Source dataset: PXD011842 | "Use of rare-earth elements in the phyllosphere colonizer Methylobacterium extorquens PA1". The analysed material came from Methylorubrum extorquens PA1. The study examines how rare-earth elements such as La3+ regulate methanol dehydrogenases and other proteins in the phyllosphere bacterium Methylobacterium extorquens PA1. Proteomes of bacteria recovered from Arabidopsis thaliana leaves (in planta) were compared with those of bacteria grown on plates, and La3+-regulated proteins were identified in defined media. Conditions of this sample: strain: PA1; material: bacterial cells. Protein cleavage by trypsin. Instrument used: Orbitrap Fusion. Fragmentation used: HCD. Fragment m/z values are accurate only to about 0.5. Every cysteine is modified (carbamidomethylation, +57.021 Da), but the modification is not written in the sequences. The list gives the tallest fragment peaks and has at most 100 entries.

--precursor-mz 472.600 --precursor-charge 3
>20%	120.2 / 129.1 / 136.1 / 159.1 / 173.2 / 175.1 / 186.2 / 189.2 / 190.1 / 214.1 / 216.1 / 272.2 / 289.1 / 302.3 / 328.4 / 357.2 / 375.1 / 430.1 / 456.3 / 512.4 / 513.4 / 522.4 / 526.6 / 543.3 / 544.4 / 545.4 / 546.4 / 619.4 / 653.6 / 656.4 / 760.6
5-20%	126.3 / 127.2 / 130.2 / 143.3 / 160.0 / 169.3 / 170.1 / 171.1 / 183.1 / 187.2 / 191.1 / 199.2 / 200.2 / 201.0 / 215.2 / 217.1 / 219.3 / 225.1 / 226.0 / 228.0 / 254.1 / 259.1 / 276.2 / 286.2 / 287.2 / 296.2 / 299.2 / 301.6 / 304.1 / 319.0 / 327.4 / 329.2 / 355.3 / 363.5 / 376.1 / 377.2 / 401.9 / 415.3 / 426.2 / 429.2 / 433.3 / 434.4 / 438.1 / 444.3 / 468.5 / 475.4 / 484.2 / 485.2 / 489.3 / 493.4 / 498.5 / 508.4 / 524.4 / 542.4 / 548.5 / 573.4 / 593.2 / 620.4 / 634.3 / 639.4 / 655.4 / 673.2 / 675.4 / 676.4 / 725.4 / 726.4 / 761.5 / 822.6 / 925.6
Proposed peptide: SEVNLLSQAVVTR
Assignment confidence: secure
Other possibilities: none close
Elemental formula: C60H106N18O21; Monoisotopic mass: 1414.7780 Da; Precursor neutral mass: 1414.778 Da; Residues the ladder does not order: S1-N4, S7-Q8, A9-V10
Fragment assignments: y1 (175.1) | y2 (276.2) | y3 (375.1) | y5 (545.4) | y7 (760.6) | b4 (430.1) | b5 (543.3) | a2 (189.2) | b6++ or y6-H2O++ (328.4) | y3 13C (376.1) | y5 13C (546.4) | y7 13C (761.5)